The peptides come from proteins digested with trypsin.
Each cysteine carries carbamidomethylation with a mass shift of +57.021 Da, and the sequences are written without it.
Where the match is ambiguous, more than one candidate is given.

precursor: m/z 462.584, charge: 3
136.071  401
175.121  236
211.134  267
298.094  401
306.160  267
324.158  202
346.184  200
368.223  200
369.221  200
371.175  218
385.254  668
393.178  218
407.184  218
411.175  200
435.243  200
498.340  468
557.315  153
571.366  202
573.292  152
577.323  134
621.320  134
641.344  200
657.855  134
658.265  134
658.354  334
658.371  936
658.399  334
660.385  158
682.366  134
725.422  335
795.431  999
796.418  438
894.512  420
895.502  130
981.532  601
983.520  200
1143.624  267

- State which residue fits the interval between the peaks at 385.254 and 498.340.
  It works out to 113.086, which fits leucine or isoleucine (L/I) (residue mass 113.084).

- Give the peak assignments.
  175.121 (y1); 371.175 (internal CLP); 385.254 (y3); 498.340 (y4); 641.344 (y5-NH3); 657.855 (y11^2); 658.371 (y5); 795.431 (y6); 981.532 (y8)

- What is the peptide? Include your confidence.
  AGLYSVHCLPLR
Confidence: confident, 99%

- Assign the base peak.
  The peak at m/z 795.431 belongs to y6, i.e. the last 6 residues (HCLPLR), charge 1+.

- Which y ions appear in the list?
  y1, y3, y4, y5, y6, y8 and y11.